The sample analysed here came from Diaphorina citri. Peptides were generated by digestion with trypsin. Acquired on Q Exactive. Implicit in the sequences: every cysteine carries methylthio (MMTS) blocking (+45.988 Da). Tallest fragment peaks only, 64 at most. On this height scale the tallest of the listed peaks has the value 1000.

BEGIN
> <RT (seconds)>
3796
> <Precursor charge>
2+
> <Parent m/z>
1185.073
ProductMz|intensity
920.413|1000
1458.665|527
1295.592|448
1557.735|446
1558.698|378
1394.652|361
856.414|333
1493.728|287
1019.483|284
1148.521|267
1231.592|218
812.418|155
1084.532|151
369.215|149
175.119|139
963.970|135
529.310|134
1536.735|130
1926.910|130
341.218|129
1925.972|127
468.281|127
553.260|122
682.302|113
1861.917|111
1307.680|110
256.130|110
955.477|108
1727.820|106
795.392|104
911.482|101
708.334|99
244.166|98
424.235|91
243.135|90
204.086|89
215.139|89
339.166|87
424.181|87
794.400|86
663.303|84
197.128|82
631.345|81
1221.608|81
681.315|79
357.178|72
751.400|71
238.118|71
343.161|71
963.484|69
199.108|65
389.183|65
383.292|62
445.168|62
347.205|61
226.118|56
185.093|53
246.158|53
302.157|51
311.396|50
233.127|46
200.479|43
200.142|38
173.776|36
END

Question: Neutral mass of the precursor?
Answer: The neutral mass is 2368.131 Da, from (m/z − 1.00728) × 2.

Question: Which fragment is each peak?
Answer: y1+ = 175.119; y2+ = 246.158; y3+ = 347.205; y6+ = 708.334; y8+ = 920.413; y9+ = 1019.483; y10+ = 1148.521; y11+ = 1295.592; y12+ = 1458.665; y13+ = 1557.735; y15+ = 1727.820; y17++ = 963.484; b2+ = 243.135; b3+ = 357.178; b8+ = 812.418; b9+ = 911.482; b11+ = 1221.608; y5-CH4SO+ = 529.310; y8-CH4SO+ = 856.414; y10-CH4SO+ = 1084.532; y11-CH4SO+ = 1231.592; y12-CH4SO+ = 1394.652; y13-CH4SO+ = 1493.728; b3-H2O+ = 339.166; b7-H2O+ = 681.315; b7-NH3+ = 682.302; b8-H2O+ = 794.400; b8-NH3+ = 795.392; a2+ = 215.139; SP internal = 185.093; VP internal = 197.128; PT internal = 199.108; PTG-H2O internal = 238.118; PTG internal = 256.130; SPTG internal = 343.161; PTGI internal = 369.215; PTGIV internal = 468.281; PTGIVY internal = 631.345

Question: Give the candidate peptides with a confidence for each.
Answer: {"EINSPTGIVYFEVPDDVM[Oxidation]TAR": "99%"}

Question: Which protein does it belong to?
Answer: Adenylate kinase isoenzyme 1-like (LOC103520645, A0A1S3DKY6), residues 36 to 56.

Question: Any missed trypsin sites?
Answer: Zero missed sites.